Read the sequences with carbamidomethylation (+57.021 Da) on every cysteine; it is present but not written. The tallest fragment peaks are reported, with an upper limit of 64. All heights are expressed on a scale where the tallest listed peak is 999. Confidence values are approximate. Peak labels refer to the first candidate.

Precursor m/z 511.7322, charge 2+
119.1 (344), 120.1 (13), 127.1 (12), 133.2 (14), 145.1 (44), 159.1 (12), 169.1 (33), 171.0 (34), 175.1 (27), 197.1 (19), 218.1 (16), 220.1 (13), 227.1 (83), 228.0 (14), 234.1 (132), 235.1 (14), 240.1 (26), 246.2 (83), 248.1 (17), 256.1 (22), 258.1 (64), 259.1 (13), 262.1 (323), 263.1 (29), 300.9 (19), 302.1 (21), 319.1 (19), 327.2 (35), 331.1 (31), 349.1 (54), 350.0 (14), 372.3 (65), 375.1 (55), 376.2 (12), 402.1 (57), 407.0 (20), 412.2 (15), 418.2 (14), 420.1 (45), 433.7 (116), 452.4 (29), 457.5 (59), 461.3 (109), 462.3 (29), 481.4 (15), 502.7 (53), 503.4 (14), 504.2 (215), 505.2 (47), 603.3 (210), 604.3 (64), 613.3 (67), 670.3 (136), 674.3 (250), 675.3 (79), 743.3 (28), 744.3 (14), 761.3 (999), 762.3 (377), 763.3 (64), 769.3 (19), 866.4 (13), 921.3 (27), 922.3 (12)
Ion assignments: 175.1 (y1 +R); 246.2 (y2 +A); 375.1 (y3 +E); 504.2 (y4 +E); 603.3 (y5 +V); 302.1 (y5²⁺); 674.3 (y6 +A); 761.3 (y7 +S); 461.3 (y8²⁺ +C); 262.1 (b2 +TC); 349.1 (b3 +S); 420.1 (b4 +A); 743.3 (y7-H2O); 331.1 (b3-H2O); 402.1 (b4-H2O); 234.1 (a2); 502.7 (precursor-H2O²⁺); 350.0 (b3+i); 376.2 (y3+i); 505.2 (y4+i); 604.3 (y5+i); 675.3 (y6+i); 762.3 (y7+i)
Interpretation: TCSAVEEAR [almost certain]
PTMs: only the fixed ones
Formula: C39H67N13O17S
Precursor mass error: -0.0 ppm
Bond coverage: 8 of 8
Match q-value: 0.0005
Neutral mass: 1021.450 Da
Residues the ladder does not order: none

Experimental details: Sample species: Sus scrofa domesticus. Sample conditions: material: articular cartilage explant; medium: SILAC DMEM with 10% dialyzed FBS, heavy arginine and lysine. Cleavage enzyme: trypsin. Note that the data were acquired on Orbitrap Fusion Lumos with HCD fragmentation. MS2 resolution: low (0.5 m/z tolerance).